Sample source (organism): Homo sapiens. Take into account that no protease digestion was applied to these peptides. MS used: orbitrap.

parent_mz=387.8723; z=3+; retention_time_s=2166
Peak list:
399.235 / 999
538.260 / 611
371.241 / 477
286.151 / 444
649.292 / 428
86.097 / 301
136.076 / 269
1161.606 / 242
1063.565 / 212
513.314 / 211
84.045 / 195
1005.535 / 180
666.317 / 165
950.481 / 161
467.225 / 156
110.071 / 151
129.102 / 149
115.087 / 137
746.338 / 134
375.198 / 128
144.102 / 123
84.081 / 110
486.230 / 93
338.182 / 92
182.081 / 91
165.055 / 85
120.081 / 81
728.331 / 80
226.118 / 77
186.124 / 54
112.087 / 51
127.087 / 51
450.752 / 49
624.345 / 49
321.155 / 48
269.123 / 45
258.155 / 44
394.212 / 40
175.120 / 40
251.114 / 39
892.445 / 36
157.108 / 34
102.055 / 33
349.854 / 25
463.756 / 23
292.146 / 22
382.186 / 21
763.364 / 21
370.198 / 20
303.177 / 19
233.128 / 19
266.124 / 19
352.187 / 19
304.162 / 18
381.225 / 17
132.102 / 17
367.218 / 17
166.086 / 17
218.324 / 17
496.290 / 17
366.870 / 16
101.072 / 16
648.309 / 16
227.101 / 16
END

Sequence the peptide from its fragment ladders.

Precursor record: m/z 387.8723 | charge 3+ | neutral mass 1160.595 Da.

y fragments, read from the C-terminus, starting with one water and one proton (19.018):
y1 182.081: +163.063 = Y
y2 338.182: +156.101 = R
y3 467.225: +129.043 = E
y4 538.260: +71.035 = A
y5 666.317: +128.057 = Q
y6 763.364: +97.047 = P
What remains between the final y ion and the whole peptide (MH+)? 398.24 = a stretch that the mass alone does not identify

Series: b; read from: N-terminus; start: a proton (1.007):
b2 286.151: +285.144 = a mass that would fit E + R, or V + W
b3 399.235: +113.084 = L/I
b4 496.290: +97.055 = P
b5 624.345: +128.055 = Q

Combined: <285.144>LPQAERY. These steps give only the mass of each gap. Any L could be I.

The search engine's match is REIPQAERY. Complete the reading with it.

- RE: calculated 285.144, observed 285.144
Peptide mass: 1160.594 Da (calculated).

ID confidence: confident
Annotated peaks:
- immonium E-H2O, 84.045
- immonium L/I, 86.097
- immonium Q, 101.072
- immonium E, 102.055
- immonium R-NH3, 112.087
- immonium Y, 136.076
- y1, 182.081
- int(PQ), 226.118
- a2, 258.155
- b2-NH3, 269.123
- b2, 286.151
- b5-NH3++, 304.162
- y2-NH3, 321.155
- y2, 338.182
- a3, 371.241
- b3-H2O, 381.225
- y6++, 382.186
- b3, 399.235
- y3, 467.225
- b4, 496.290
- y4, 538.260
- b5, 624.345
- y5-H2O, 648.309
- y5-NH3, 649.292
- y5, 666.317
- y6-NH3, 746.338
- y6, 763.364
- p, 1161.606